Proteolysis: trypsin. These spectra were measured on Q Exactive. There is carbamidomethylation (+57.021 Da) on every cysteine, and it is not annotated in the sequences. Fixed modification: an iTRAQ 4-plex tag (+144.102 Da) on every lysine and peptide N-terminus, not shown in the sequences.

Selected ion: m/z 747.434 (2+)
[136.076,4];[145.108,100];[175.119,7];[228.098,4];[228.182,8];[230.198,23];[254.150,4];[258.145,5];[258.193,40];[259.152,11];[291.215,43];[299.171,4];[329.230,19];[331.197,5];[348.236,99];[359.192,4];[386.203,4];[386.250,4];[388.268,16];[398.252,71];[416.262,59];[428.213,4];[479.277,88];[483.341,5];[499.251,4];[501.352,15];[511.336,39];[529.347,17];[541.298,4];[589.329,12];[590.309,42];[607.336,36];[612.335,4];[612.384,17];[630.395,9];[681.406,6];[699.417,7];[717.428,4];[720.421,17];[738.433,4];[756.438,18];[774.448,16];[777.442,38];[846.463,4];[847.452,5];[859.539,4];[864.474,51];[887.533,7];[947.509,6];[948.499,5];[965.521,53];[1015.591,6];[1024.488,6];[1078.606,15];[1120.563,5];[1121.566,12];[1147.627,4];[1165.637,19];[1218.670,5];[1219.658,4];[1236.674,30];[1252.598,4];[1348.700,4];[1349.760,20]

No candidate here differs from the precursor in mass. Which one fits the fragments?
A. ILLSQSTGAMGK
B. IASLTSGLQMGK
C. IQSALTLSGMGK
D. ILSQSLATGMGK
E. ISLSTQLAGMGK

B, i.e. IASLTSGLQMGK. Ion matches (b and y): 8 for A, 20 for B, 7 for C, 6 for D and 10 for E.

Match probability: 0.99
Peak assignments:
145.108: whole tag
230.198: a1
258.145: int SGL
258.193: b1
291.215: y1
299.171: int GLQ
329.230: b2
348.236: y2
359.192: int LTSG
386.203: int SGLQ
388.268: a3
398.252: b3-H2O
416.262: b3
479.277: y3
501.352: a4
511.336: b4-H2O
529.347: b4
589.329: y4-H2O
590.309: y4-NH3
607.336: y4
612.384: b5-H2O
630.395: b5
699.417: b6-H2O
717.428: b6
720.421: y5
738.433: p-H2O 2+
756.438: b7-H2O
774.448: b7
777.442: y6
846.463: y7-H2O
847.452: y7-NH3
859.539: a8
864.474: y7
887.533: b8
947.509: y8-H2O
948.499: y8-NH3
965.521: y8
1015.591: b9
1078.606: y9
1147.627: y10-H2O
1165.637: y10
1218.670: y11-H2O
1219.658: y11-NH3
1236.674: y11